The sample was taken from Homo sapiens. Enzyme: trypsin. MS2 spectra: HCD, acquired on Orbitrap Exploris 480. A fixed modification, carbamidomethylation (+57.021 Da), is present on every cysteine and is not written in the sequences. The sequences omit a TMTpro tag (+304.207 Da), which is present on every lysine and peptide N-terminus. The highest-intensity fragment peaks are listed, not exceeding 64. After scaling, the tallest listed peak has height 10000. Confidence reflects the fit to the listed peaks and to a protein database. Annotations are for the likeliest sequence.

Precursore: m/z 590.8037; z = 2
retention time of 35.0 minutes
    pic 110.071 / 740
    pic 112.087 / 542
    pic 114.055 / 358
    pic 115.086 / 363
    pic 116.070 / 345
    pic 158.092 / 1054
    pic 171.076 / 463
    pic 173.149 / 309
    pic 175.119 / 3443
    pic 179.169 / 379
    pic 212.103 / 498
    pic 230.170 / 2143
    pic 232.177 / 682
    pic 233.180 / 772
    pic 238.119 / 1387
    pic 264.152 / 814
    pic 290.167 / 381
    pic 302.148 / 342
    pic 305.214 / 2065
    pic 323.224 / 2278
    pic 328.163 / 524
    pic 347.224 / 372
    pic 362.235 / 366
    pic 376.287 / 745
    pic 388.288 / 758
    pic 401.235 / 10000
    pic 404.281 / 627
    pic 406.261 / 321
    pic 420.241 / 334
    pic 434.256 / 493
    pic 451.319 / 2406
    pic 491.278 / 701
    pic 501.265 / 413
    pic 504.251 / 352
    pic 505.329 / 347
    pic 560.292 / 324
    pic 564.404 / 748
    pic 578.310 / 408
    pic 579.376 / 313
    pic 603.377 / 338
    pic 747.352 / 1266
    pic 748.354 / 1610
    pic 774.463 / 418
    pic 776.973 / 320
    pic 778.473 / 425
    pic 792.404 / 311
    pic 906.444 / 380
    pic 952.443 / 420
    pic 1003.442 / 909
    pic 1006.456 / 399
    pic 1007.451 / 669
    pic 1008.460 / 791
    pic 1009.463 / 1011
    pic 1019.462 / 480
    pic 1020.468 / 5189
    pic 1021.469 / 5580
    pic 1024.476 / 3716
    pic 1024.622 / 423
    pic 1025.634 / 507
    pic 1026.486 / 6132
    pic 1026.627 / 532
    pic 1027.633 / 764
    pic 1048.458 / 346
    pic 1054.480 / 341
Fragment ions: 175.119: y1+ | 305.214: whole tag | 747.352: y8+ | 158.092: y1-NH3+ | 491.278: b2+ | 112.087: Imm-R-NH3 | 434.256: b1+ | 504.251: y6+ | 406.261: a1+
Interpretation: EGWGGGGTR
Conf.: 90%
Modified residues: only the fixed ones | Formula: C44[13C]7H78N14[15N]2O16 | Calculated monoisotopic mass: 1179.5957 Da | Mass error: -2.4 ppm | Cleavages seen: 4 of 8 | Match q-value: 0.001 | Protein: Unconventional myosin-If (MYO1F, O00160) | Residues: 882-890 | Species: Homo sapiens | Observed mass: 1179.593 Da